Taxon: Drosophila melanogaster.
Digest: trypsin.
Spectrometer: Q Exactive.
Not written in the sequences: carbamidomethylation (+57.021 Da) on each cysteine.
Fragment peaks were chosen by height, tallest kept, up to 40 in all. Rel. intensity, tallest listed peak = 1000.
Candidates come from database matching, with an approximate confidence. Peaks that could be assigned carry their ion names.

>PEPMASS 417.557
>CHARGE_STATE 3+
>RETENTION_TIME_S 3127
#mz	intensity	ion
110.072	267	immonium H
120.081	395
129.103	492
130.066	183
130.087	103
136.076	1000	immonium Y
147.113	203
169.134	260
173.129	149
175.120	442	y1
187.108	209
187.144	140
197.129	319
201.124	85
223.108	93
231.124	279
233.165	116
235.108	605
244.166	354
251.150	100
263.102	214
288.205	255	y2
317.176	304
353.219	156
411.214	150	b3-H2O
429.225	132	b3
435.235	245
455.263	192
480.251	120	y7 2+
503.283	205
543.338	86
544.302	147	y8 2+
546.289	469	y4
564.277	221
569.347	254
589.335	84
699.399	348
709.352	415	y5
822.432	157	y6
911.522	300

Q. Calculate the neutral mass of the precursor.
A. Taking the proton mass 1.00728 off the m/z and then multiplying by 3 gives 1249.649 Da.

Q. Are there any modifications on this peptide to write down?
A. The answer is no.

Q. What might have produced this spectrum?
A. YKHIYEELR, 99%